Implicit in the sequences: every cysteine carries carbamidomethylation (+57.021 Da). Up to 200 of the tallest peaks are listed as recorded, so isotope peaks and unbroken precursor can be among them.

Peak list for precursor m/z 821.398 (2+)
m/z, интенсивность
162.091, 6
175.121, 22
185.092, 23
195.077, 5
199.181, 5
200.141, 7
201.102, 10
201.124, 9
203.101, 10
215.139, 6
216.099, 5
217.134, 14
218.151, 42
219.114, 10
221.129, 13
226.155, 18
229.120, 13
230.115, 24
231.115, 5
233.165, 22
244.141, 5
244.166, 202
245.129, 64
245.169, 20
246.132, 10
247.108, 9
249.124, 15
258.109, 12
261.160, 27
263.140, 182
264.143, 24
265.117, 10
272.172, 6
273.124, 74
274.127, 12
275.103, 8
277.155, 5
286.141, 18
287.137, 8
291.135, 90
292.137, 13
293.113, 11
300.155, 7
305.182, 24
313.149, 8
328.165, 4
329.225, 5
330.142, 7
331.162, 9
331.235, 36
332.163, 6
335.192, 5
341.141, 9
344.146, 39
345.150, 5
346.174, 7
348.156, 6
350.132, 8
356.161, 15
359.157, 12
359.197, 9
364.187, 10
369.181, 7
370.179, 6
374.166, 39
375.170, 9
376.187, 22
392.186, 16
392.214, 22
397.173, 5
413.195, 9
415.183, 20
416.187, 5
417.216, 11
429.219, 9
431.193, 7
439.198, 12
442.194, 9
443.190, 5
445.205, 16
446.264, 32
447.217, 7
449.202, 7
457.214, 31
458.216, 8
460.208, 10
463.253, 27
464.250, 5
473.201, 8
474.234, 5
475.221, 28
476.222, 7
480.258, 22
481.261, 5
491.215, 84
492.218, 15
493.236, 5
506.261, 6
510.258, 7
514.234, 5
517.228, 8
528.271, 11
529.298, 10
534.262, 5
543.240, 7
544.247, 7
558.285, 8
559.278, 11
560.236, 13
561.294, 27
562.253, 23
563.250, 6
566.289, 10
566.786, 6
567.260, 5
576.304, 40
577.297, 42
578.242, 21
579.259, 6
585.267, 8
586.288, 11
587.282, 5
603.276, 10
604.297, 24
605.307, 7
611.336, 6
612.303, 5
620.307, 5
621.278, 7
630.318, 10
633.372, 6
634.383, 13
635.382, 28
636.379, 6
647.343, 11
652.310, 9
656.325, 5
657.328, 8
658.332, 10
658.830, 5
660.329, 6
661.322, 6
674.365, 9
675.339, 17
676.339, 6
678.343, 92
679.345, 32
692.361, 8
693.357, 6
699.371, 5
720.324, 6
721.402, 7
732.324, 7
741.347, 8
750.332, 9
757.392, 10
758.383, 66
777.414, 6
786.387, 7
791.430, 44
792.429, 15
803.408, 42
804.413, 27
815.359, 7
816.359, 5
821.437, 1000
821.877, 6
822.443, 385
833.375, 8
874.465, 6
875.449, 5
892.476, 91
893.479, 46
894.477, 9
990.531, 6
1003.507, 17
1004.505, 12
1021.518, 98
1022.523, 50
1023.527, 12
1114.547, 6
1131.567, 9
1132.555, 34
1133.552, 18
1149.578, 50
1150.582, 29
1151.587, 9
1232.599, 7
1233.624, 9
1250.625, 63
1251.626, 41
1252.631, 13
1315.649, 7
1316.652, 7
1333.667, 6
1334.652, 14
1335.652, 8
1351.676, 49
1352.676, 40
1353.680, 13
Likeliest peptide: (ac)-TFTTQETITNASSAK
Est. probability: 85%
Mods: acetylation on the N-terminus
Elemental formula: C69H112N18O28
Backbone bonds with an ion: 12 of 14
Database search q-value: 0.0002
Protein: Glucose-6-phosphate isomerase (778462, Q2F5I6)
Protein positions: 215-229
Observed mass: 1640.781 Da
Marked peaks:
m/z 263.140: a2
m/z 1021.518: y10
m/z 678.343: y7
m/z 892.476: y9
m/z 291.135: b2
m/z 273.124: b2-18
m/z 1250.625: y12
m/z 1022.523: y10 M+1
m/z 1149.578: y11
m/z 1351.676: y13
m/z 893.479: y9 M+1
m/z 791.430: y8
m/z 218.151: y2
m/z 577.297: y6
m/z 1251.626: y12 M+1
m/z 1352.676: y13 M+1
m/z 374.166: int TNAS
m/z 1132.555: y11-17
m/z 679.345: y7 M+1
m/z 1150.582: y11 M+1
m/z 475.221: b4-18
m/z 463.253: y5
m/z 230.115: int TQ
m/z 264.143: a2 M+1
m/z 305.182: y3
m/z 392.214: y4
m/z 1133.552: y11-17 M+1
m/z 1003.507: y10-18
m/z 392.186: b3
m/z 792.429: y8 M+1
m/z 249.124: int FT
m/z 1334.652: y13-17
m/z 292.137: b2 M+1
m/z 1252.631: y12 M+2
m/z 221.129: int FT-28
m/z 1353.680: y13 M+2
m/z 258.109: int QE
m/z 1023.527: y10 M+2
m/z 274.127: b2-18 M+1
m/z 359.157: int TQE
m/z 1004.505: y10-18 M+1
m/z 364.187: a3
m/z 603.276: b5-18
m/z 566.289: y11-18^2
m/z 460.208: int TTQE
m/z 201.124: y2-17
m/z 1151.587: y11 M+2
m/z 375.170: int TNAS M+1
m/z 894.477: y9 M+2
m/z 331.162: y7-17^2
m/z 1131.567: y11-18
m/z 750.332: b6
m/z 833.375: b7-18
m/z 1335.652: y13-17 M+1
m/z 287.137: int TNA
m/z 732.324: b6-18
m/z 476.222: b4-18 M+1
m/z 200.141: y2-18
m/z 874.465: y9-18
m/z 215.139: int TI
m/z 660.329: y7-18
m/z 1333.667: y13-18
m/z 566.786: y11-18^2 M+1
m/z 661.322: y7-17
m/z 875.449: y9-17
m/z 493.236: b4
m/z 231.115: int FT-18
m/z 216.099: int TN

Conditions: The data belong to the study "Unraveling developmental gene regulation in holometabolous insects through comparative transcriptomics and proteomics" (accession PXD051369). The biological source of the sample is Bombyx mori. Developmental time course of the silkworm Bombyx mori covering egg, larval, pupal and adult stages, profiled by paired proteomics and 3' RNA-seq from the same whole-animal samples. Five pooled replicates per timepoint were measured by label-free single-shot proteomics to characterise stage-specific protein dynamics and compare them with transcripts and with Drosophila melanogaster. Sample conditions: material: whole animal; time: pupa, day 3 post-pupation; stage: pupa. The protease used was trypsin. Tandem mass spectra were obtained on Orbitrap Exploris 480 by means of HCD fragmentation.